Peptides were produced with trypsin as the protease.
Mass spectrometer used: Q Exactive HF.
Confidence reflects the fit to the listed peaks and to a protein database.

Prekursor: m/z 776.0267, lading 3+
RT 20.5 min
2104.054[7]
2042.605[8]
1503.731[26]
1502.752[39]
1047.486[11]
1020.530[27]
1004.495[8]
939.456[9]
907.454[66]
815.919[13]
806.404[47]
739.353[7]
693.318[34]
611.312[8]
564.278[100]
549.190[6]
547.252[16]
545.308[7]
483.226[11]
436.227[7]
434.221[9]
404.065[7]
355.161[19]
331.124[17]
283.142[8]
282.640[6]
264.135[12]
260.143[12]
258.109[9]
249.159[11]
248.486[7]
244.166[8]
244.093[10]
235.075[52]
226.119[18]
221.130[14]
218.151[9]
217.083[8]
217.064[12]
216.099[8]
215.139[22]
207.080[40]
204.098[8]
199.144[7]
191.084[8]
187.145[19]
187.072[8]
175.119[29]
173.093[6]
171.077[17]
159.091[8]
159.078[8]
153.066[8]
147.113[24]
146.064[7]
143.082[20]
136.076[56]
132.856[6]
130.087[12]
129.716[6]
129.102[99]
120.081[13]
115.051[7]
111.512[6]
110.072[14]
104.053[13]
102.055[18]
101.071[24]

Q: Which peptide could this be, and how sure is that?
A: M(+15.99)SSENMKPQEQLTLEPYER (very likely, 95%)

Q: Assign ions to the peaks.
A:
| m/z | ion |
|---|---|
| 101.071 | immonium Q |
| 102.055 | immonium E |
| 104.053 | immonium M |
| 136.076 | immonium Y |
| 171.077 | b2-CH4SO |
| 175.119 | y1 |
| 187.145 | int. LT-CO |
| 207.080 | a2 |
| 215.139 | int. LT |
| 216.099 | int. EN-CO |
| 217.064 | b2-H2O |
| 217.083 | int. SE |
| 226.119 | int. PQ |
| 235.075 | b2 |
| 244.093 | int. EN |
| 258.109 | b3-CH4SO |
| 260.143 | int. MK |
| 282.640 | y4++ |
| 331.124 | int. SEN |
| 355.161 | int. PQE |
| 547.252 | y4-NH3 |
| 564.278 | y4 |
| 693.318 | y5 |
| 806.404 | y6 |
| 815.919 | y13++ |
| 907.454 | y7 |
| 1020.530 | y8 |
| 1502.752 | y12 |

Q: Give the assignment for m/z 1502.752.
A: For m/z 1502.752, the assignment is y12: the last 12 residues (PQEQLTLEPYER), charge 1+.